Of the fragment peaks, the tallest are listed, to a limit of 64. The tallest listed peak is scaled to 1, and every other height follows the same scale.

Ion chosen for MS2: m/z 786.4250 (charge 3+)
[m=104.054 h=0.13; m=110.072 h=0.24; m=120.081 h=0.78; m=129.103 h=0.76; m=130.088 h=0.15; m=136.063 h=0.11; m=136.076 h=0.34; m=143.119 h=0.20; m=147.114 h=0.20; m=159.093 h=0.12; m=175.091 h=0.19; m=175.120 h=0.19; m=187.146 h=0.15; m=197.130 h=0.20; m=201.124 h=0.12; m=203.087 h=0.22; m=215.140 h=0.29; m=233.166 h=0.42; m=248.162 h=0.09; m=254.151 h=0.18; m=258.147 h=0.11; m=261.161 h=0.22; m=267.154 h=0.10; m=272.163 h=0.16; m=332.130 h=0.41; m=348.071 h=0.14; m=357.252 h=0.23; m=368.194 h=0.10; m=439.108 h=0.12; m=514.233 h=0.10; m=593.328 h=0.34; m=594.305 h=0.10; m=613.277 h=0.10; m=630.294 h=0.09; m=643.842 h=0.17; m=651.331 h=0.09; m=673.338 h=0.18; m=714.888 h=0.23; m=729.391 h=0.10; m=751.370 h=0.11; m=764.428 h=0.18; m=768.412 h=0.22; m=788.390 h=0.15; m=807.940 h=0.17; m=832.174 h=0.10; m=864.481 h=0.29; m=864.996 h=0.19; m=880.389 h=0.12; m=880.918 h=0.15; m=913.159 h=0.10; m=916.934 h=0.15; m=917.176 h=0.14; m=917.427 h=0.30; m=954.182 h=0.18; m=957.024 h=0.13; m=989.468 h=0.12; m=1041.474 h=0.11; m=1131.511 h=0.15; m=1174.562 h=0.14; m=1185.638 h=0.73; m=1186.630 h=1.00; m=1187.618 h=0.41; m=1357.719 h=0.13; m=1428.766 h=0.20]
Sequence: MAELNALSVAATPDQAKIDAVTK 99%
Molecular formula: C101H173N27O35S
Bonds covered: 13 of 22
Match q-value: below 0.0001
Protein: Zinc resistance protein (C3Y92_19455, A0A4P6HPR8)
Location: 76-98
Order taken from the database: M1-A2, N5-A6, P13-I18, D19-V21
Peak annotations:
[m=104.054 h=0.13 immonium M; m=110.072 h=0.24 n/a; m=120.081 h=0.78 n/a; m=129.103 h=0.76 y1-H2O; m=130.088 h=0.15 y1-NH3; m=136.063 h=0.11 n/a; m=136.076 h=0.34 n/a; m=143.119 h=0.20 n/a; m=147.114 h=0.20 y1; m=159.093 h=0.12 n/a; m=175.091 h=0.19 a2; m=175.120 h=0.19 n/a; m=187.146 h=0.15 n/a; m=197.130 h=0.20 n/a; m=201.124 h=0.12 y4-NH3²⁺; m=203.087 h=0.22 b2; m=215.140 h=0.29 n/a; m=233.166 h=0.42 n/a; m=248.162 h=0.09 y2; m=254.151 h=0.18 int ALS-H2O; m=258.147 h=0.11 y5-H2O²⁺; m=261.161 h=0.22 n/a; m=267.154 h=0.10 y5²⁺; m=272.163 h=0.16 int ALS; m=332.130 h=0.41 b3; m=348.071 h=0.14 n/a; m=357.252 h=0.23 n/a; m=368.194 h=0.10 n/a; m=439.108 h=0.12 n/a; m=514.233 h=0.10 n/a; m=593.328 h=0.34 y11²⁺; m=594.305 h=0.10 n/a; m=613.277 h=0.10 b6-NH3; m=630.294 h=0.09 b6; m=643.842 h=0.17 y12²⁺; m=651.331 h=0.09 n/a; m=673.338 h=0.18 n/a; m=714.888 h=0.23 y14²⁺; m=729.391 h=0.10 n/a; m=751.370 h=0.11 n/a; m=764.428 h=0.18 y15²⁺; m=768.412 h=0.22 n/a; m=788.390 h=0.15 n/a; m=807.940 h=0.17 y16²⁺; m=832.174 h=0.10 n/a; m=864.481 h=0.29 y17²⁺; m=864.996 h=0.19 n/a; m=880.389 h=0.12 n/a; m=880.918 h=0.15 n/a; m=913.159 h=0.10 n/a; m=916.934 h=0.15 n/a; m=917.176 h=0.14 n/a; m=917.427 h=0.30 n/a; m=954.182 h=0.18 n/a; m=957.024 h=0.13 y19²⁺; m=989.468 h=0.12 n/a; m=1041.474 h=0.11 n/a; m=1131.511 h=0.15 n/a; m=1174.562 h=0.14 n/a; m=1185.638 h=0.73 y11; m=1186.630 h=1.00 n/a; m=1187.618 h=0.41 n/a; m=1357.719 h=0.13 y13; m=1428.766 h=0.20 y14]

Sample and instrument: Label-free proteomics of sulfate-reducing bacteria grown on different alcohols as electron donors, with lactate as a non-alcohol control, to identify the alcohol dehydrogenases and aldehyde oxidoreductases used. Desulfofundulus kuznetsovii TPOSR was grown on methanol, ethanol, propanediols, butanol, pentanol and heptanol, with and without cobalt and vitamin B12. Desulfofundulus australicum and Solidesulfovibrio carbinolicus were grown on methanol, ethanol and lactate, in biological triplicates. Sample conditions: material: cells; genotype: wild type; treatment: electron donor: methanol; dose: 20 mM; medium: sulfate basal medium with cobalt and vitamin B12; time: mid-exponential phase. The digesting enzyme was trypsin. Instrument and fragmentation method: Orbitrap Exploris 480, HCD.